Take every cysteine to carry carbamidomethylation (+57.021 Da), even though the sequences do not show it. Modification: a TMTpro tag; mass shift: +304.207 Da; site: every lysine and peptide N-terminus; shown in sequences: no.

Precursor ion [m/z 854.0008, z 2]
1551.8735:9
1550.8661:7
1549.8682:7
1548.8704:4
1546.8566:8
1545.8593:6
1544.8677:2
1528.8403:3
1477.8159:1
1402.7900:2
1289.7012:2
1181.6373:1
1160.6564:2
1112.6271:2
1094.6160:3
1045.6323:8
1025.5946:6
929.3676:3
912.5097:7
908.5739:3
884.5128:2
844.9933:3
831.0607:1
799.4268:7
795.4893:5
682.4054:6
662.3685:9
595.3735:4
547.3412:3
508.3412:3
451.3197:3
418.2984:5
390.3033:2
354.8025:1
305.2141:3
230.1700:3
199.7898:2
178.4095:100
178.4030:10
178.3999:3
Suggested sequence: IEDHLLSSGK
Match confidence: 99%
Calculated monoisotopic mass: 1705.9860 Da
Error: +0.6 ppm
Bonds covered: 9 of 9
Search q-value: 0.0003
Taxon: Homo sapiens
Observed mass: 1705.987 Da
Order taken from the database: none
Labelled peaks:
  305.2141 cleaved tag
  390.3033 a1
  418.2984 b1
  451.3197 y1
  508.3412 y2
  547.3412 b2
  595.3735 y3
  662.3685 b3
  682.4054 y4
  795.4893 y5
  799.4268 b4
  844.9933 p-H2O++
  884.5128 a5
  908.5739 y6
  912.5097 b5
  1025.5946 b6
  1045.6323 y7
  1094.6160 b7-H2O
  1112.6271 b7
  1160.6564 y8
  1289.7012 y9

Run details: Organism of origin: Homo sapiens. Sample details: strain: HCT116; material: cell lysate; extract: soluble fraction after 48-58 °C heat gradient; multiplexed treatments: water control, O-acetyl-ADP-ribose, ADP-ribose, nicotinamide, NAD, AMP (1 mM each). The peptides result from digestion with trypsin. Note that the data were acquired on Orbitrap Fusion Lumos with HCD fragmentation.